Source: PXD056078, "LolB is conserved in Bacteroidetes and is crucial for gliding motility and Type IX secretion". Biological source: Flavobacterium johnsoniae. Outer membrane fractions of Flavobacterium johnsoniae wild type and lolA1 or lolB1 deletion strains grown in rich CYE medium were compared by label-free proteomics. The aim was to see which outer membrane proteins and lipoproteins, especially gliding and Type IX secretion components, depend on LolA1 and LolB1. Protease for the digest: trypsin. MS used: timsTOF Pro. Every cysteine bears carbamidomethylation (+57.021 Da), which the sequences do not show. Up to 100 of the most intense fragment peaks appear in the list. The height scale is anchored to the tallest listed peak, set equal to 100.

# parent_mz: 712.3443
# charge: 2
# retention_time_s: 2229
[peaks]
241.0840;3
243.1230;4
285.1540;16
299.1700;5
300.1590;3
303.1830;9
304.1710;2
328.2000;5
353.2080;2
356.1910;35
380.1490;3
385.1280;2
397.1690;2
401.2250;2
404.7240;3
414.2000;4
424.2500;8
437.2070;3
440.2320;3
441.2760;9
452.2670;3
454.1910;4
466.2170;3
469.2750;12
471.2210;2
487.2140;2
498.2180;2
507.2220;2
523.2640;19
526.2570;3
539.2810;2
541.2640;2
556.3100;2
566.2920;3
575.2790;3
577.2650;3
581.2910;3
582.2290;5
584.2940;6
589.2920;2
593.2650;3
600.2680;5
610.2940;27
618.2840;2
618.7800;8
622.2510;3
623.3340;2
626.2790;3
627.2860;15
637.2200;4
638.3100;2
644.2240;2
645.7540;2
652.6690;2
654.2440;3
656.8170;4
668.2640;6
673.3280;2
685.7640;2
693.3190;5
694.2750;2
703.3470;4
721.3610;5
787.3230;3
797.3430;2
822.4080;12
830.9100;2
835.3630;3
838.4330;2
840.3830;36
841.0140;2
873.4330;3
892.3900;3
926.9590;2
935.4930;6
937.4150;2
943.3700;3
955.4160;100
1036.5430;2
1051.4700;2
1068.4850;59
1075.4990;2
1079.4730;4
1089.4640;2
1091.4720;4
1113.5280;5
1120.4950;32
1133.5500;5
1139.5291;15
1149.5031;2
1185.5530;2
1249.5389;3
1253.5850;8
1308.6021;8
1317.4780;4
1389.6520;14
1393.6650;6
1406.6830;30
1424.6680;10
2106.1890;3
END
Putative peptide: GINALDETSGYQR, probability 0.99
Mods: none; Calculated monoisotopic mass: 1422.6739 Da; Mass error: +0.1 ppm; Explained intensity: 55%; Backbone bonds with an ion: 8 of 12; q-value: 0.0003; From protein: SusC-like TonB-dependent receptor (Fjoh_0403, A5FMY7); Residues: 544-556; Observed mass: 1422.674 Da; Termini: one end was not made by the enzyme; Order not shown by the fragments: G1-I2, E7-T8, G10-Y11, Q12-R13
Ions assigned: 285.1540 [b(3)], 299.1700 [internal INA], 303.1830 [y(2)], 356.1910 [b(4)], 414.2000 [internal NALD], 469.2750 [b(5)], 523.2640 [y(4)], 556.3100 [a(6)], 566.2920 [b(6)-H2O], 584.2940 [b(6)], 593.2650 [y(5)-NH3], 610.2940 [y(5)], 618.2840 [y(11)-H2O++], 618.7800 [y(11)-NH3++], 627.2860 [y(11)++], 693.3190 [y(6)-H2O], 703.3470 [parent-H2O++], 840.3830 [y(7)], 937.4150 [y(8)-H2O], 955.4160 [y(8)], 1051.4700 [y(9)-NH3], 1068.4850 [y(9)], 1139.5291 [y(10)], 1253.5850 [y(11)]